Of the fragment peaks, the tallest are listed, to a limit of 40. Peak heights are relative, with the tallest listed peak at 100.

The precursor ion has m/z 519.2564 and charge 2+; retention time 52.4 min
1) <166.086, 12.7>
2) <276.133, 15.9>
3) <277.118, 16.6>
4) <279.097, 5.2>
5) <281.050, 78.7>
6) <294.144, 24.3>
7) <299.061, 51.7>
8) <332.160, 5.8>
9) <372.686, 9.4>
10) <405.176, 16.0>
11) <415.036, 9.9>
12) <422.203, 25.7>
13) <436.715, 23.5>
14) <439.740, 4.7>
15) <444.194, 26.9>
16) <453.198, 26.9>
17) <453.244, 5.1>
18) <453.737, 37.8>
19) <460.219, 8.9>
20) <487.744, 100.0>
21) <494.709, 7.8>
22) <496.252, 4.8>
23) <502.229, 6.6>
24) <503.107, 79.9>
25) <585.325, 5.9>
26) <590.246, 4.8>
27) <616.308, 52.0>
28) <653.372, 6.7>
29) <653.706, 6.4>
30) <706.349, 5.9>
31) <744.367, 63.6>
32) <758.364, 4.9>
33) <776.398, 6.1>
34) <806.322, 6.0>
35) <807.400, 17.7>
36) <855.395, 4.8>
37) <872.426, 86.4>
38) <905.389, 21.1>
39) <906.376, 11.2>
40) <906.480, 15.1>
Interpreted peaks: 166.086 is y1 | 294.144 is y2 | 422.203 is y3 | 706.349 is y6 | 332.160 is b3 | 460.219 is b4 | 616.308 is b6 | 744.367 is b7 | 872.426 is b8 | 276.133 is y2-H2O | 277.118 is y2-NH3 | 405.176 is y3-NH3 | 855.395 is b8-NH3 | 453.244 is int PAQGV
Peptide: YPAQGVQQF
Confidence: firm, 99%
Formula: C48H68N12O14 | Calculated mass: 1036.4978 Da | Mass error: +0.4 ppm | Explained intensity: 37% | Cleavages seen: 5 of 8 | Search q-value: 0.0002 | Protein's organism: Homo sapiens | Observed mass: 1036.498 Da

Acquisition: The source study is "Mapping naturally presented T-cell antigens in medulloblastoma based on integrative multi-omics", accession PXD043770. The material is from Homo sapiens. Experimental condition: material: brain tumor tissue; clinical group: medulloblastoma; extract: HLA class I immunoprecipitation (W6/32). Keep in mind that nobody digested this sample with a protease before measuring it. Tandem mass spectra were obtained on Orbitrap Fusion Lumos by means of CID fragmentation.